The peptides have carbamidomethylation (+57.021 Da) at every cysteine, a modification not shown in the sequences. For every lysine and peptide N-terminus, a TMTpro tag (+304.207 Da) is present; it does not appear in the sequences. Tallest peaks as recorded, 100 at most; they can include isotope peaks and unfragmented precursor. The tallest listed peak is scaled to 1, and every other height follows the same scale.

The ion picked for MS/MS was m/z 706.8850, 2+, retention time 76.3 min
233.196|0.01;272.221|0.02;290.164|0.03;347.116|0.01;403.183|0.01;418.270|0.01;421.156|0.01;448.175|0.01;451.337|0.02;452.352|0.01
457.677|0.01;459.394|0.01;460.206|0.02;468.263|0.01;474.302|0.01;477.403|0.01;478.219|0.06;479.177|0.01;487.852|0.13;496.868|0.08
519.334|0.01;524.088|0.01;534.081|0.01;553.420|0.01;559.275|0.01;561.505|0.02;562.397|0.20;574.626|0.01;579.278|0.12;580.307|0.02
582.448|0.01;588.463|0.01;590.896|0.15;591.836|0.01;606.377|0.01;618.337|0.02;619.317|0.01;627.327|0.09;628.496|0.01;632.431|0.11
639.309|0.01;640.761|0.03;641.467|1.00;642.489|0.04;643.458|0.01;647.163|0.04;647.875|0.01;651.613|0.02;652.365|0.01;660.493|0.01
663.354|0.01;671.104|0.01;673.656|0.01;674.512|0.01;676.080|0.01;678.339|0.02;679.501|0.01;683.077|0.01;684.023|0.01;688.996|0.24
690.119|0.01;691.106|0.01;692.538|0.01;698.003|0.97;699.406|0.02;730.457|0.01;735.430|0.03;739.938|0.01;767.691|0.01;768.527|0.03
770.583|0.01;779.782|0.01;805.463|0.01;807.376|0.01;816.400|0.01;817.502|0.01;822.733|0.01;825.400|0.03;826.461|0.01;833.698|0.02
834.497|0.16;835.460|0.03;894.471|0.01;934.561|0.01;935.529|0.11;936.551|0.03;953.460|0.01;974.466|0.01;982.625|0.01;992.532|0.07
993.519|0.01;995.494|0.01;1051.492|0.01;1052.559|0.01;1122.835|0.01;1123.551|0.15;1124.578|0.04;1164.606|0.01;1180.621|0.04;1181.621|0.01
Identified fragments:
290.164,y3
478.219,y5
579.278,y6
678.339,y7
807.376,y8
995.494,y10
519.334,b2
606.377,b3
735.430,b4
834.497,b5
935.529,b6
992.532,b7
1123.551,b8
1180.621,b9
403.183,y4-H2O
460.206,y5-H2O
993.519,b7 iso1
1181.621,b9 iso1
Match: LTSEVTGMGTL, confident, 99%
PTMs: only the fixed ones | Elemental formula: C54[13C]7H106N12[15N]2O21S | Cleavages seen: 9 of 10 | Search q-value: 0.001 | Protein: Poly(rC)-binding protein 3 (PCBP3, P57721) | Location: 361-371 | Species: Homo sapiens | Residues whose order the peaks leave open: T10-L11

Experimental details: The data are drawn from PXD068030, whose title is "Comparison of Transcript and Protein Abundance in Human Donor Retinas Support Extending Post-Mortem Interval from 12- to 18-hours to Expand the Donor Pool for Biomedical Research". The sample was prepared from Homo sapiens. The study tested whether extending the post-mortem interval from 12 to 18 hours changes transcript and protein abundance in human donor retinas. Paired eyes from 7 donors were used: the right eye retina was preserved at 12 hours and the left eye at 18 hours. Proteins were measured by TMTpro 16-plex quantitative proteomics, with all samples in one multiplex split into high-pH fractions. Recorded for this sample: material: retina (macular punch inferior to fovea); mixed in multiplex: post-mortem interval 12 h and 18 h, 7 donors; fraction: high pH fraction 22% acetonitrile. Peptides were generated by digestion with trypsin. The measurements used Orbitrap Eclipse as the mass spectrometer and CID for fragmentation.